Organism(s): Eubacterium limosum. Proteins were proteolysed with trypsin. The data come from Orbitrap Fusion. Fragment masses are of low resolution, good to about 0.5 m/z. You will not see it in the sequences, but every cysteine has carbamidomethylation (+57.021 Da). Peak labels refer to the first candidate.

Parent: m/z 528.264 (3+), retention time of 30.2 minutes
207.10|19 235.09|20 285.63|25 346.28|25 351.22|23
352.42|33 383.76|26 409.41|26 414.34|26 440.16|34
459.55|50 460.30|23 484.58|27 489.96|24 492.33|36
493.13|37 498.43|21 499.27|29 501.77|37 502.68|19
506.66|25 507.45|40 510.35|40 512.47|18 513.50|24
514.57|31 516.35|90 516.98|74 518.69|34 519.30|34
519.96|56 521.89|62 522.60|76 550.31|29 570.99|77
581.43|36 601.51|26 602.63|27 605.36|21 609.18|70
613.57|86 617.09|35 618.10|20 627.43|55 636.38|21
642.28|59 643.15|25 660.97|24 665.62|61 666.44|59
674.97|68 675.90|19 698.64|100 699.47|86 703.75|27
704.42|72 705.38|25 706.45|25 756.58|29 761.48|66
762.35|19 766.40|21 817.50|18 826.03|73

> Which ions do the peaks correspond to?
mz,ion
351.22,y3
493.13,y5
550.31,y6
766.40,y8
383.76,y8++
440.16,y9++
489.96,y10++
674.97,y14++
756.58,y15++
235.09,b2
492.33,b5
605.36,b6
704.42,b7
817.50,b8
409.41,b8++
581.43,b12++
617.09,b13++
207.10,a2
522.60,prec-H2O+++
705.38,b7 13C

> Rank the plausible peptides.
* AYGAELVLTDGAAGM[Oxidation]K	secure, 99%

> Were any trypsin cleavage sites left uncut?
Missed sites: 0.

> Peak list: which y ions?
y3, y5, y6, y8, y9, y10, y14 and y15.

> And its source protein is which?
Cysteine synthase (B2M23_08270, A0AAC9QTX2), residues 111 to 126 (shared; other genes: 1).